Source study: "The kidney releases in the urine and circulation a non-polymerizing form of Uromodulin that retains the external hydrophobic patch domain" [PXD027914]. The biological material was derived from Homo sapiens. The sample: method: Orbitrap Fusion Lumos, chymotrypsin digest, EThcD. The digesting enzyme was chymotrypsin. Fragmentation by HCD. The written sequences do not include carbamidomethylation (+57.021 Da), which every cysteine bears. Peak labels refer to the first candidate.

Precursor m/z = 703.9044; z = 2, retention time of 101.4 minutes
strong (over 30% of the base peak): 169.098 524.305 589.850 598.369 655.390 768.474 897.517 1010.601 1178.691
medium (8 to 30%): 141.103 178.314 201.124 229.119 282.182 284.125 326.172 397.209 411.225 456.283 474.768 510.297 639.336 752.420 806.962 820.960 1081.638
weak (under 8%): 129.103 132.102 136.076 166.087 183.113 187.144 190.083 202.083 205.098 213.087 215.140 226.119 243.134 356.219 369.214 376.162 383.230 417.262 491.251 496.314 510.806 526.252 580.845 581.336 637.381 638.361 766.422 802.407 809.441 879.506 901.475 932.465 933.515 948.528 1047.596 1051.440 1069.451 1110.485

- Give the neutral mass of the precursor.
  Applying (m/z − 1.00728) × 2 yields 1405.794 Da.

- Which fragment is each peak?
  y1 +L: 132.102
y5: 598.369
y6 +G: 655.390
y7 +L: 768.474
y8 +E: 897.517
y9 +L: 1010.601
y10 +A: 1081.638
y11 +P: 1178.691
y11(2+): 589.850
b2 +LD: 229.119
b3 +P: 326.172
b4 +A: 397.209
b5 +L: 510.297
b6 +E: 639.336
b7 +L: 752.420
b8 +G: 809.441
b12(2+): 638.361
y8-H2O: 879.506
y11-H2O(2+): 580.845
a2: 201.124
a4: 369.214
internal-PA-CO: 141.103
internal-PA: 169.098
internal-DP: 213.087
internal-LE-CO: 215.140
internal-LE: 243.134
internal-PAL: 282.182
internal-DPA: 284.125
internal-LEL: 356.219
internal-PALE: 411.225

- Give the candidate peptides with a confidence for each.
  LDPALELGPRNVL (almost certain)

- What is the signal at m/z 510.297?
  m/z 510.297 is due to b5, that is, the first 5 residues (LDPAL), charge 1+.